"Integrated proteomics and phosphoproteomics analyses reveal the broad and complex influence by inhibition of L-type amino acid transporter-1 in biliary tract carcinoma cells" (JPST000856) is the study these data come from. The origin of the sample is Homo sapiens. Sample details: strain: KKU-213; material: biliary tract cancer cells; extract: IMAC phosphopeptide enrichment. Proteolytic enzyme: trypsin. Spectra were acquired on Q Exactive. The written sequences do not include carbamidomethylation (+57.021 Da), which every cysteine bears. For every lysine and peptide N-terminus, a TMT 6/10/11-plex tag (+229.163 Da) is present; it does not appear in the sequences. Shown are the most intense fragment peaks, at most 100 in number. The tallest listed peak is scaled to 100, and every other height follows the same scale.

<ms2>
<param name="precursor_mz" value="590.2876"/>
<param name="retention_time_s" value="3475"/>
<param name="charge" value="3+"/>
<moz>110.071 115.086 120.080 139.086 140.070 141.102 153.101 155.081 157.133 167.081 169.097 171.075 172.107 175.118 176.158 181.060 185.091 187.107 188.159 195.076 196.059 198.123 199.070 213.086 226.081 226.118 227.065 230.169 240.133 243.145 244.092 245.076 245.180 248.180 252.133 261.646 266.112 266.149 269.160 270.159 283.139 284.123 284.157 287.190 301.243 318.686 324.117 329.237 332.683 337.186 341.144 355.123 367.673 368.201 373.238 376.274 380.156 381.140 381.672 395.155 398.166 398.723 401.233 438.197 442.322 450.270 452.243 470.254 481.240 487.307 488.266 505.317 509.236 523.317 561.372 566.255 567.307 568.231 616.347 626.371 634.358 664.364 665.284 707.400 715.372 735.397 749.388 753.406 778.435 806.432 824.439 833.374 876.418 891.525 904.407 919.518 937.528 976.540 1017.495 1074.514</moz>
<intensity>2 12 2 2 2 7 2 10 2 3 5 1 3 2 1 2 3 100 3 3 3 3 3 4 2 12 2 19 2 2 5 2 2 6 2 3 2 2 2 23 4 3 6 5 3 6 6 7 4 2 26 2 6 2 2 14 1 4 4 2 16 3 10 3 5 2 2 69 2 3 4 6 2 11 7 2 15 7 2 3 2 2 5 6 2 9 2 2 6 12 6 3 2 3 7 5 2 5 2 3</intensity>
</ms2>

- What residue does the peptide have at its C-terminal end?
  That is alanine (A).

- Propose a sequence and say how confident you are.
  GNS(+79.97)PPAALGPQDPAPA
Reliability: 99%
Close rivals: none in contention

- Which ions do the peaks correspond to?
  {"int(GP)": 155.08, "y2-H2O": 169.10, "int(DP-CO)": 185.09, "y2": 187.11, "int(PQ-CO)": 198.12, "int(DP)": 213.09, "int(PQ)": 226.12, "intact tag": 230.17, "y3-H2O": 240.13, "int(QD)": 244.09, "int(PPA)": 266.15, "int(GPQ)": 283.14, "int(DPA)": 284.12, "b1": 287.19, "y4-H2O": 337.19, "int(PQD)": 341.14, "a2": 373.24, "int(GPQD)": 398.17, "b2": 401.23, "int(PQDP)": 438.20, "int(PPAAL)": 450.27, "b3-H3PO4": 470.25, "int(PQDPA)": 509.24, "b4-H3PO4": 567.31, "b3": 568.23, "b5-H3PO4": 664.36, "b4": 665.28, "b6-H3PO4": 735.40, "b7-H3PO4": 806.43, "b6": 833.37, "a7": 876.42, "b7": 904.41, "b8-H3PO4": 919.52, "b9-H3PO4": 976.54, "b8": 1017.50, "b9": 1074.51}

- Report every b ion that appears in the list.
  b1, b2, b3, b4, b6, b7, b8 and b9.